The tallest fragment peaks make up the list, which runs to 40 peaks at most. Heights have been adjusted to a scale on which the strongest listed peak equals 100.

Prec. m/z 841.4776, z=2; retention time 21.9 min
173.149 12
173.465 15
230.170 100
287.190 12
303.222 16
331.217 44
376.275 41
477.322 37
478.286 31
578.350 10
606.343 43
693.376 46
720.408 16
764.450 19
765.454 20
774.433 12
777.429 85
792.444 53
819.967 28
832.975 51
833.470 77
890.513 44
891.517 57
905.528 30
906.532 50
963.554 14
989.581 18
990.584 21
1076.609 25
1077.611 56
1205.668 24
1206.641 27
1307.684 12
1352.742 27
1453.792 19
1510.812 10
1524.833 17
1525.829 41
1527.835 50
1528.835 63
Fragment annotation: y1+ +K(+229.16) (376.275), y2+ +T (477.322), y4+ +NE (720.408), y5+ +G (777.429), y6+ +I (890.513), y7+ +V (989.581), b1+ +(+229.16)-T (331.217), b2+ +F (478.286), b3+ +Q (606.343), b4+ +S (693.376), b5+ +V (792.444), b6+ +I (905.528), b5-H2O+ (774.433), a1+ (303.222), a3+ (578.350), a5+ (764.450), tag ion (230.170), y7+ isotope (990.584)
Matches:
- (+229.16)-TFQSVIGNETK(+229.16) (confidence 99%)
Share of listed intensity explained: 49% | Protein: Tryptophan synthase (CTHT_0000630, G0RYU7) | Location: 504-514 | Protein's organism: Chaetomium thermophilum | Observed mass: 1680.941 Da

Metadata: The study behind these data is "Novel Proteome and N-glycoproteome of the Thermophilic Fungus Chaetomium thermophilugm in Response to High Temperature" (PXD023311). The sample derives from Thermochaetoides thermophila. Recorded for this sample: strain: CGMCC 3.17990; material: mycelium; medium: CCM medium; time: 3 days growth; temperature: 30, 50 and 55 °C mixed in one TMT set; fraction: 10. Digest: trypsin. Data were collected with HCD fragmentation on Q Exactive Plus.